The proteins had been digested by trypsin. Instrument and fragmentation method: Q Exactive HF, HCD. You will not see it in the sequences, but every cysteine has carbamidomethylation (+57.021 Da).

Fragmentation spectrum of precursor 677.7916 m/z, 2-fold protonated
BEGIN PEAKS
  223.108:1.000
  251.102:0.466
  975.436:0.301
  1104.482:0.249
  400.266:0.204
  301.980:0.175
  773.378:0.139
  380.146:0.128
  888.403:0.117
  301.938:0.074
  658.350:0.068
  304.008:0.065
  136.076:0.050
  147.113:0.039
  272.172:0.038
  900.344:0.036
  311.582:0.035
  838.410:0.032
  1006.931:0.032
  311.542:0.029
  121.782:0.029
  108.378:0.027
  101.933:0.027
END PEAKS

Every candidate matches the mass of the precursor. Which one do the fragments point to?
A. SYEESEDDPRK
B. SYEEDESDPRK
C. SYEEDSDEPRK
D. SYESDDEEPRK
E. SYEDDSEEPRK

Candidate D: SYESDDEEPRK. Matched b and y ions per candidate: 6 for A, 6 for B, 6 for C, 9 for D and 7 for E.

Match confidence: very high, 99%
Fragment ions:
- 223.108: a2
- 251.102: b2
- 975.436: y8
- 1104.482: y9
- 400.266: y3
- 773.378: y6
- 380.146: b3
- 888.403: y7
- 658.350: y5
- 136.076: imm(Y)
- 147.113: y1